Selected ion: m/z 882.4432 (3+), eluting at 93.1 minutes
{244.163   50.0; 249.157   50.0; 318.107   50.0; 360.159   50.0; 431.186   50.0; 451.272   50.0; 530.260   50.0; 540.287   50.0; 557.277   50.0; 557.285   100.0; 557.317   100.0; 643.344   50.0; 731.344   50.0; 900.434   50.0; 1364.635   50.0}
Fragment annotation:
mz,ion
244.16,y2 +PK
557.29,y5 +PTD
731.34,y7 +SS
530.26,b5
643.34,b6 +L
First choice: ALVDMLPDIDVVEGDAFNSSPTDPK
Probability: 60%
Next best: none

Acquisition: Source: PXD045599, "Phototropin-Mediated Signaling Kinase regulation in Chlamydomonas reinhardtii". The origin of the sample is Chlamydomonas reinhardtii. Phosphoproteomics of Chlamydomonas reinhardtii wild type and phototropin mutant cells to find kinases in the phototropin signaling pathway. Cells were dark acclimated and then exposed to blue light. The protein sample was treated with trypsin for digestion. These spectra were measured on TripleTOF 5600.